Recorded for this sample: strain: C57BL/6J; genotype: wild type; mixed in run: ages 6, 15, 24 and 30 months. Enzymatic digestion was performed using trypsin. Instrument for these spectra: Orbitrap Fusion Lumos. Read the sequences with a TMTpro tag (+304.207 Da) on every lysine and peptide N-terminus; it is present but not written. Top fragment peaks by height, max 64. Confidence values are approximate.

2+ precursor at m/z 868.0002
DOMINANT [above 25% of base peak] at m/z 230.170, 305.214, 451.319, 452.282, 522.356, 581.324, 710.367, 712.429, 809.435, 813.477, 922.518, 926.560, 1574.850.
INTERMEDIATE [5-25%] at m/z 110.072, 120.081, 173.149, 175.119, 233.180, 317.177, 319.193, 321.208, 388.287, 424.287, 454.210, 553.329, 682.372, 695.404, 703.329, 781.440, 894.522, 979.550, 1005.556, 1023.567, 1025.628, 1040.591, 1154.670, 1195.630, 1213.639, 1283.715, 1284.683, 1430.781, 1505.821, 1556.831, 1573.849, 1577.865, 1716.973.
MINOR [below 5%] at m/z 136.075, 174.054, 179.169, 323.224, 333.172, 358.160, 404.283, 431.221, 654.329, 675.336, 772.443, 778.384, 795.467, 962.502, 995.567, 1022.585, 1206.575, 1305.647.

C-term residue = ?
It is lysine (K).

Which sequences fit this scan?
#1 FEEVLTW[Trp->Kynurenin]AK: probable, 90%

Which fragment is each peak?
imm. F 120.081
cleaved tag 305.214
internal-EEV 358.160
a1 424.287
y1 451.319
b1 452.282
y2 522.356
a2 553.329
b2 581.324
a3 682.372
y3-NH3 695.404
b3 710.367
y3 712.429
a4 781.440
y4-H2O 795.467
b4 809.435
y4 813.477
a5 894.522
b5 922.518
y5 926.560
a6 995.567
b6-H2O 1005.556
b6 1023.567
y6 1025.628
y7 1154.670
b7-H2O 1195.630
b7 1213.639
y8 1283.715
b8 1284.683

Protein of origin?
Microtubule-actin cross-linking factor 1, isoforms 6/7 (Macf1, Q69ZZ9), residues 2776 to 2784.